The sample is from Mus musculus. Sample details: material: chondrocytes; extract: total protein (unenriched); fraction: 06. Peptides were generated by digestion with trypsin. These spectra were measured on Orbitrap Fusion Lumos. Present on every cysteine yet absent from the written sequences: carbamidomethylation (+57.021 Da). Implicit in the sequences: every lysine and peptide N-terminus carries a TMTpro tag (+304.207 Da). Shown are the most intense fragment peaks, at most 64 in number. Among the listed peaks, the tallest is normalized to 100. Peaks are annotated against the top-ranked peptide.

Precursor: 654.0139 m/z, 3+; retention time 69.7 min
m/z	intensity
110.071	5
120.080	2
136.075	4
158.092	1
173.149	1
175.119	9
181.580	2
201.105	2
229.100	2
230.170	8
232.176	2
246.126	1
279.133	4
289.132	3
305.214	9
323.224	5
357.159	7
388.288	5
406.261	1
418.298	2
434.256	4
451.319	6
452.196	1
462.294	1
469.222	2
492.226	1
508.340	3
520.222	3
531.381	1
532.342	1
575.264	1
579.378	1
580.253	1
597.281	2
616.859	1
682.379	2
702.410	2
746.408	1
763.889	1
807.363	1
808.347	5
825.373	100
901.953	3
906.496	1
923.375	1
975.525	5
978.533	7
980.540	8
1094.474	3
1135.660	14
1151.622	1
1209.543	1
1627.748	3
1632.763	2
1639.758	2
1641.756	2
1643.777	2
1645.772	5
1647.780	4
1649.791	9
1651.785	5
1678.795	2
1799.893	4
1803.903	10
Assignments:
m/z 175.119: y1 +R
m/z 469.222: y3 +YM
m/z 597.281: y4 +Q
m/z 825.373: y6 +PM
m/z 1094.474: y9 +GPD
m/z 763.889: y10++ +K
m/z 434.256: b1 +E
m/z 462.294: b3++ +KG
m/z 1135.660: b5 +PD
m/z 616.859: b6++ +P
m/z 682.379: b7++ +M
m/z 746.408: b8++ +Q
m/z 158.092: y1-NH3
m/z 289.132: y2-NH3
m/z 452.196: y3-NH3
m/z 580.253: y4-NH3
m/z 808.347: y6-NH3
m/z 923.375: y7-NH3
m/z 406.261: a1
m/z 201.105: internal-PM-CO
m/z 229.100: internal-PM
m/z 357.159: internal-PMQ
m/z 520.222: internal-PMQY
m/z 702.410: internal-KGPD
m/z 136.075: Imm-Y
m/z 305.214: intact tag
Best hit: EKGPDPMQYMR
Posterior probability: 0.99
Molecular formula: C73[13C]14H140N18[15N]4O24S2; Mass error: -0.2 ppm; Bonds covered: 8 of 10; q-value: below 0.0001; Protein match: Collagen alpha-1(II) chain (Col2a1, P28481); Protein's organism: Mus musculus